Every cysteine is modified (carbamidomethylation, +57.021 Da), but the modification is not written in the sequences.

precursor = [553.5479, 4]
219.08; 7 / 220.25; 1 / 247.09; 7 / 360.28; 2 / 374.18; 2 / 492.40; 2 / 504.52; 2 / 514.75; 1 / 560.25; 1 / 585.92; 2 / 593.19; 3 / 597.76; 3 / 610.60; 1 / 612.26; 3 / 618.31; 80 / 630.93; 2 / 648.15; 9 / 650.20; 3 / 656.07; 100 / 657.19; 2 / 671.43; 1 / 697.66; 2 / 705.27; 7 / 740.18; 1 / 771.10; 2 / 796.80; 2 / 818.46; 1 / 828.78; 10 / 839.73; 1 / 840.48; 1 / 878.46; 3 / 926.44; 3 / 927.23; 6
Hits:
1. VFLPVDFVTADKFDKDAKVG | almost certain
Modifications: none
Precursor mass error: +0.1 ppm
Bonds covered: 6 of 19
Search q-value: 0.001
Species: Schizosaccharomyces pombe
Precursor neutral mass: 2210.162 Da
Order not fixed by the main ion series: V1-F2, P4-V5, D6-F7, A10-G20
Peaks accounted for: a2 219.08, b2 247.09, y11^2 597.76, y17^3 618.31, y12^2 648.15, y18^3 656.07, y13^2 697.66, y15^2 828.78, y17^2 926.44

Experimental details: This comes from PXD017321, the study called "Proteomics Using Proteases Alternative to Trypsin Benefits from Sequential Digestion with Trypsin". Organism of origin: Schizosaccharomyces pombe OY26. Recorded for this sample: strain: oy26; material: whole cell lysate; extract: in-gel digest with GluC. Enzyme: Glu-C. Setup: LTQ Orbitrap Elite, CID. Fragment m/z values are accurate only to about 0.5.